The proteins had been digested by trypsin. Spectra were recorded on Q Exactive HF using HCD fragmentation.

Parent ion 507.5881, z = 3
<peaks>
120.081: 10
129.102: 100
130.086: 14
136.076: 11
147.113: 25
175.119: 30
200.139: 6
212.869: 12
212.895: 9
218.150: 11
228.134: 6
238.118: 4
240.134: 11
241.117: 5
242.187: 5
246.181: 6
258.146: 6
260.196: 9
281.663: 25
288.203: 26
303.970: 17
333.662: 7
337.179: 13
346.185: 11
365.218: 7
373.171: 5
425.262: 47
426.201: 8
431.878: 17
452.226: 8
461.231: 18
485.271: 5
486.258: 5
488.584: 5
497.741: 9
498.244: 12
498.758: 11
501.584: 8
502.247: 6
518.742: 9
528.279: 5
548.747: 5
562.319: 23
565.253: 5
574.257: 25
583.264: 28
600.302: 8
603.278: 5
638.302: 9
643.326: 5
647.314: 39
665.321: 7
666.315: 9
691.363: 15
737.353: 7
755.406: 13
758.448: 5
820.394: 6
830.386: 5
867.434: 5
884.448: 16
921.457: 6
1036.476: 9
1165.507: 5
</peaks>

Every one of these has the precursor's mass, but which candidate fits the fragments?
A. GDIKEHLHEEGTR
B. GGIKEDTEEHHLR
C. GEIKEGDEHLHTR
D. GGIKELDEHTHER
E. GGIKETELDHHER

B, GGIKEDTEEHHLR.

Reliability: firm, 99%
Fragment annotation: {"175.119": "y1", "200.139": "a3", "228.134": "b3", "240.134": "KE-18 internal", "242.187": "IK internal", "258.146": "KE internal", "281.663": "y4^2+", "288.203": "y2", "337.179": "y5-18^2+", "346.185": "y5^2+", "373.171": "KED internal", "425.262": "y3", "431.878": "y10^3+", "452.226": "y7-18^2+", "461.231": "y7^2+", "485.271": "b5", "486.258": "IKED internal", "501.584": "p-18^3+", "518.742": "y8^2+", "548.747": "b10^2+", "562.319": "y4", "574.257": "y9-18^2+", "583.264": "y9^2+", "600.302": "b6", "638.302": "y10-18^2+", "647.314": "y10^2+", "691.363": "y5", "820.394": "y6", "830.386": "b8", "921.457": "y7", "1036.476": "y8", "1165.507": "y9"}